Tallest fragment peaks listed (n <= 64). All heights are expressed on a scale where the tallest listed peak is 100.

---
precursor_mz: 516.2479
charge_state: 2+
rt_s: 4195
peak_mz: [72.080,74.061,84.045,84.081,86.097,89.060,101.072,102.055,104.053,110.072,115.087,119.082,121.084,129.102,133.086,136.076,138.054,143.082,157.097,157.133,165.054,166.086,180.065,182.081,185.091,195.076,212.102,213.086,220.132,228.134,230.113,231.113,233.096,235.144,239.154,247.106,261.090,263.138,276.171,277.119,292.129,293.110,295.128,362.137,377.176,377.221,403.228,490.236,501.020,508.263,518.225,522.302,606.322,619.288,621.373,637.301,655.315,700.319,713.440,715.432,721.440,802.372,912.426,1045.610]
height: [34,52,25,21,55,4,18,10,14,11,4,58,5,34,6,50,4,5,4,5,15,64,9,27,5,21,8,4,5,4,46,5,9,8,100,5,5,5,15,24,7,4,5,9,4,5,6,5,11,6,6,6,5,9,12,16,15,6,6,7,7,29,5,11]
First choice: TQFKTMEF
Posterior probability: 99%
Close rivals: none found
Intensity explained: 37% | Bond coverage: 5 of 7 | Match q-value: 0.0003 | Precursor neutral mass: 1030.481 Da
Fragment matches:
- y1, 166.086
- y2, 295.128
- y5, 655.315
- y6, 802.372
- b2, 230.113
- b3, 377.176
- b5, 606.322
- y2-H2O, 277.119
- y5-H2O, 637.301
- y7-H2O, 912.426
- b2-H2O, 212.102
- b2-NH3, 213.086
- a1, 74.061
- TME internal, 362.137
- E-H2O immonium, 84.045
- K-NH3 immonium, 84.081
- Q immonium, 101.072
- E immonium, 102.055
- M immonium, 104.053

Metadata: Sample from Homo sapiens. Experimental condition: extract: MHC class I immunoprecipitated peptides. Data were acquired on peptides that had not been treated with a protease. Mass spectrometer: orbitrap.